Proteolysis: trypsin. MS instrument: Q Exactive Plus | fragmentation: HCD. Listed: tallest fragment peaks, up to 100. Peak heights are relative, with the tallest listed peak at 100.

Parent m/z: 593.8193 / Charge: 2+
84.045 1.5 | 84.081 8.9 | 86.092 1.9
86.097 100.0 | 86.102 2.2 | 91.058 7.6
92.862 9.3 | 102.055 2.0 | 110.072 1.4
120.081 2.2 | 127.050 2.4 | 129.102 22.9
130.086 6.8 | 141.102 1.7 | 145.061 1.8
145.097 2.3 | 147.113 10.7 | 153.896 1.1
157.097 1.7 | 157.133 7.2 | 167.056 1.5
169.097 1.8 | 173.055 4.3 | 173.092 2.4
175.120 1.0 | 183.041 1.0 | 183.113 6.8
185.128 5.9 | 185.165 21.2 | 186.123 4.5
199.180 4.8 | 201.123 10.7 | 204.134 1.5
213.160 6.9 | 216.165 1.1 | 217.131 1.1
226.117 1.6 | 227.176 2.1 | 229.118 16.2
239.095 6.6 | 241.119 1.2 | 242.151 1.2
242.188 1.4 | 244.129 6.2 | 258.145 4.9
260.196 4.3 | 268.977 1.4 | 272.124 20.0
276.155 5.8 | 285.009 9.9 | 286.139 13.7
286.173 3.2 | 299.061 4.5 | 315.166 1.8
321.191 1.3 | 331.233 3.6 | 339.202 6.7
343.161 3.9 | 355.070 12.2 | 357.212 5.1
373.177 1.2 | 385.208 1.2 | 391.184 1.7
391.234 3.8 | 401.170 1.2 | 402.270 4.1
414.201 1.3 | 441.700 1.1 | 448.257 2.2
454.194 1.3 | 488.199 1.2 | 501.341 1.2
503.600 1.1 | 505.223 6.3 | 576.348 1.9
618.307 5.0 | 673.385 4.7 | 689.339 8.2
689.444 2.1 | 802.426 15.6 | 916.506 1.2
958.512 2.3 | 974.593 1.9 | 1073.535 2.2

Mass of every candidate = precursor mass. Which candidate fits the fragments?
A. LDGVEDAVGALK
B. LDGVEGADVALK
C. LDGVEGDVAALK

Choice C (LDGVEGDVAALK). b and y ions with a match: 10 for A, 10 for B and 12 for C.

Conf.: 99%
Ions assigned: {"immonium E-H2O": 84.045, "immonium K-NH3": 84.081, "immonium L/I": 86.097, "immonium E": 102.055, "y1-H2O+": 129.102, "y1-NH3+": 130.086, "int. DG-CO": 145.061, "y1+": 147.113, "int. GV": 157.097, "int. AL-CO": 157.133, "int. DG": 173.055, "int. AL": 185.128, "a2+": 201.123, "b2+": 229.118, "int. VAA": 242.151, "y2-H2O+": 242.188, "a3+": 258.145, "y2+": 260.196, "int. DGV": 272.124, "b3+": 286.139, "y3+": 331.233, "int. GVEG": 343.161, "a4+": 357.212, "b4+": 385.208, "y4+": 402.270, "y5+": 501.341, "y7+": 673.385, "y8+": 802.426, "y10+": 958.512, "y11+": 1073.535}